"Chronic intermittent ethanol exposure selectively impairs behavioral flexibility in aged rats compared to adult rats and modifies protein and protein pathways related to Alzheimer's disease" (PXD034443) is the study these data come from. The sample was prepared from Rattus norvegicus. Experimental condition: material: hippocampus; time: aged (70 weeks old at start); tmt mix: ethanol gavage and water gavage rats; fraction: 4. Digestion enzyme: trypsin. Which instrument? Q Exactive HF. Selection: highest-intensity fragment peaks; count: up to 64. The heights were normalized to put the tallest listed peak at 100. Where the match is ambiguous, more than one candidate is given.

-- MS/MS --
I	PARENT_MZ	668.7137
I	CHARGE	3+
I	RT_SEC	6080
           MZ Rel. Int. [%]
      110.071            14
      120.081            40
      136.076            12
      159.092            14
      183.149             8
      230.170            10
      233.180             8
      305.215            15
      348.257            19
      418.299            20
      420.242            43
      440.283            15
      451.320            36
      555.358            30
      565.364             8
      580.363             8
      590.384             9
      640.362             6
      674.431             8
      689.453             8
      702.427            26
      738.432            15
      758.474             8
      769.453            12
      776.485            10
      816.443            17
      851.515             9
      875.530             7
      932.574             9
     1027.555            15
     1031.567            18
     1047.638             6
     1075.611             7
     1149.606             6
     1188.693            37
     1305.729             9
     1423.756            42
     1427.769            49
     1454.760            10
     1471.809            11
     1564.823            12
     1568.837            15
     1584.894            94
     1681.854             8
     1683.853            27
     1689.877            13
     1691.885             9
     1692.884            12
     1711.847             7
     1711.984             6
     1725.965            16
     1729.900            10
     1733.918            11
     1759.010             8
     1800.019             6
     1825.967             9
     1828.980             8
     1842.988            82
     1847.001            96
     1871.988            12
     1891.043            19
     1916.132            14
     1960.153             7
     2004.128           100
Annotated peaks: none
ID: unknown